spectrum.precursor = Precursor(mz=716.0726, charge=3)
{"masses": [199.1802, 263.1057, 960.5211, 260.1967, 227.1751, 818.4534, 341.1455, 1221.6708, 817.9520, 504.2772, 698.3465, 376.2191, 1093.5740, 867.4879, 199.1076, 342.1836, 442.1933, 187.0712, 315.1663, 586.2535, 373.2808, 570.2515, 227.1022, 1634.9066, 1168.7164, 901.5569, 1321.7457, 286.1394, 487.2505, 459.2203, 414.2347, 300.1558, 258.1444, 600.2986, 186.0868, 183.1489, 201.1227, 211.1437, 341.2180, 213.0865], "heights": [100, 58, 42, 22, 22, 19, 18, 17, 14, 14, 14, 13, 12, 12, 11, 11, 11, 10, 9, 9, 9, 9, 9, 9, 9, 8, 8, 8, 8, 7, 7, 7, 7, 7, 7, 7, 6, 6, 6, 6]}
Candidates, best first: {"LIN[Deamidated]AVSGGLVKEDFESLILK": "70%"}
Ion assignments:
mz,ion
187.0712,int(N[Deamidated]A)
199.1802,a2
201.1227,int(SL)
227.1751,b2
258.1444,int(KE)
260.1967,y2
286.1394,int(N[Deamidated]AV)
300.1558,int(IN[Deamidated]A)
315.1663,int(AVSG)
373.2808,y3
817.9520,y15++
818.4534,y15++ M+1
867.4879,y16++
960.5211,y18++
1093.5740,y9
1221.6708,y10
1634.9066,y15

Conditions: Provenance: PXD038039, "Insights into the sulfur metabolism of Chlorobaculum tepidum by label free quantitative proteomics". This sample is of Chlorobaculum tepidum TLS origin. The sample: material: whole cell lysate; time: 20 hours post incubation. The digest was prepared with trypsin. Spectra were acquired by HCD fragmentation.